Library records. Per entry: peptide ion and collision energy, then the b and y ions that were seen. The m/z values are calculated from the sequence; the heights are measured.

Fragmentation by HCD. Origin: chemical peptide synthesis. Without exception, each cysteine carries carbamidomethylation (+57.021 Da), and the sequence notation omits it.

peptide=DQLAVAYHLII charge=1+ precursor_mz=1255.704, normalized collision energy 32
244.093(21.1) "b2"
357.177(36.8) "b3"
428.214(51.8) "b4"
495.329(49.3) "y4"
527.282(46.4) "b5"
598.320(73.5) "b6"
658.392(14.3) "y5"
729.429(13.6) "y6"
761.383(34.4) "b7"
828.498(5.8) "y7"
898.442(100.0) "b8"
899.535(4.5) "y8"
1011.526(81.6) "b9"
1124.610(41.2) "b10"
1140.678(4.4) "y10"

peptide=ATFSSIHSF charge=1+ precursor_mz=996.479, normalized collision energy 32
253.118(6.1) "y2"
390.177(100.0) "y3"
494.225(7.7) "b5"
677.325(6.2) "y6"
744.367(26.6) "b7"
831.400(15.8) "b8"

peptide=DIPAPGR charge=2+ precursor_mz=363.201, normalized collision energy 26
175.119(10.7) "y1"
229.118(8.2) "b2"
249.145(100.0) "y5^2"
329.193(43.1) "y3"
400.230(11.8) "y4"
497.283(82.3) "y5"

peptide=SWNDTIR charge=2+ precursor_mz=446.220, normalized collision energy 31
175.119(7.2) "y1"
274.119(20.2) "b2"
288.203(3.0) "y2"
389.251(14.5) "y3"
402.704(0.3) "y6^2"
504.278(14.5) "y4"
618.321(100.0) "y5"
804.400(2.4) "y6"

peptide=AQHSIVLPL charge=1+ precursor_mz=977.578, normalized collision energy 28
229.155(2.2) "y2"
337.162(12.5) "b3"
424.194(25.1) "b4"
537.278(32.3) "b5"
636.346(97.0) "b6"
749.430(100.0) "b7"
778.482(4.8) "y7"
846.483(2.3) "b8"